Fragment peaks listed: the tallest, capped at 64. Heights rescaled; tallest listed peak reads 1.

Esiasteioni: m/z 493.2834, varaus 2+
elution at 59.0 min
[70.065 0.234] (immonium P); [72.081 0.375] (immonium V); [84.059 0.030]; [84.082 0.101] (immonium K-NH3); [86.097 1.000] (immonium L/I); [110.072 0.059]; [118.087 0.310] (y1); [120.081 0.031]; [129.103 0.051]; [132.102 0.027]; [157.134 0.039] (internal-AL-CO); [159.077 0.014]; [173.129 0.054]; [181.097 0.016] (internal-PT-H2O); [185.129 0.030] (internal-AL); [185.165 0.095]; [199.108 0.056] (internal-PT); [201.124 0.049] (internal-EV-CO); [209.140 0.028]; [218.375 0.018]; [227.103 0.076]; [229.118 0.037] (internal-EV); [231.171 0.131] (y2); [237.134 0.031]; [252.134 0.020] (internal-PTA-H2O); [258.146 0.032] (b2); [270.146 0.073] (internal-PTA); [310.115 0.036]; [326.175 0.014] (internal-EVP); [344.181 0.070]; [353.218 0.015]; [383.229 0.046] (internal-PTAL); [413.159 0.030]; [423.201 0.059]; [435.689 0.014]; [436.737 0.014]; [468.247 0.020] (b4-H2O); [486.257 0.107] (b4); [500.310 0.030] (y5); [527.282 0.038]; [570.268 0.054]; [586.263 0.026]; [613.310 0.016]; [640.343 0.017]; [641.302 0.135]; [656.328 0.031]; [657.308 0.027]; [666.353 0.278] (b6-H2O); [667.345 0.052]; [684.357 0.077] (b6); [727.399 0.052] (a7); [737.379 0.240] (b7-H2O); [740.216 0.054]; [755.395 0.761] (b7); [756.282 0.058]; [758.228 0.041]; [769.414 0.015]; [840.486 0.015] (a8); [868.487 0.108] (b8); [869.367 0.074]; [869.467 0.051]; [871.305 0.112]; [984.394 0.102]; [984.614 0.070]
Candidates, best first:
1. KEEVPTALV: very strong
Mods: none
Elemental formula: C44H76N10O15
Theoretical neutral mass: 984.5492 Da
Share of listed intensity explained: 71%
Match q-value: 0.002
Measured neutral mass: 984.552 Da

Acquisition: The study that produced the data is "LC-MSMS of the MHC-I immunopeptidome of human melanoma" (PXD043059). Material from Homo sapiens was analysed. Sample conditions: extract: MHC class I immunoprecipitated peptides. Protease digestion: not performed. Recorded on orbitrap.